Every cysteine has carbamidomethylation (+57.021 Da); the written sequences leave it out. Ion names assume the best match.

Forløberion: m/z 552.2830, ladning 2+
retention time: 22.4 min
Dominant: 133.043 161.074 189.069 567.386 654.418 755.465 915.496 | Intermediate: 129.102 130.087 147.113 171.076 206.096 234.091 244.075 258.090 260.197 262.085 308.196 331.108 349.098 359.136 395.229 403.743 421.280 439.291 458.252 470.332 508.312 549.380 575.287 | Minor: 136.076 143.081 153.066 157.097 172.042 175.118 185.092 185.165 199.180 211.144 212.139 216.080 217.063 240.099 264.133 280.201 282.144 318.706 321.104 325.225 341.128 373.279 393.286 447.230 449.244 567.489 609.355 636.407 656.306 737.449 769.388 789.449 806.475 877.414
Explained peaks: 567.39 -> y5 | 133.04 -> Imm-C(cam) | 654.42 -> y6 | 161.07 -> a2 | 755.47 -> y7 | 915.50 -> y8 | 189.07 -> b2 | 147.11 -> y1 | 470.33 -> y4 | 421.28 -> int(PPLI) | 234.09 -> int(CT-CO) | 308.20 -> int(PPL) | 129.10 -> y1-H2O | 130.09 -> y1-NH3 | 262.09 -> int(CT) | 395.23 -> int(SPPL) | 260.20 -> y2 | 349.10 -> b3 | 244.08 -> int(CT-H2O) | 458.25 -> y8²⁺ | 636.41 -> y6-H2O | 449.24 -> y8-H2O²⁺ | 211.14 -> int(PL) | 264.13 -> int(SPP-H2O) | 282.14 -> int(SPP) | 185.09 -> int(SP) | 157.10 -> int(SP-CO) | 737.45 -> y7-H2O | 318.71 -> y6-H2O²⁺ | 373.28 -> y3 | 321.10 -> a3
Proposed sequence: GMCTSPPLIK 99%
Calculated mass: 1102.5515 Da | Mass error: -0.0 ppm | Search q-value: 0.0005 | Protein match: Coagulation factor XIII B chain (F13B, P05160) | Species: Homo sapiens

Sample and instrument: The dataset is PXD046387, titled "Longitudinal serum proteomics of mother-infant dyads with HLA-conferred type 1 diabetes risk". Sample from Homo sapiens. The sample: material: serum; clinical group: HLA-conferred type 1 diabetes risk; time: time of delivery. Digestion of the proteins employed trypsin. MS2 spectra: HCD, acquired on Q Exactive HF.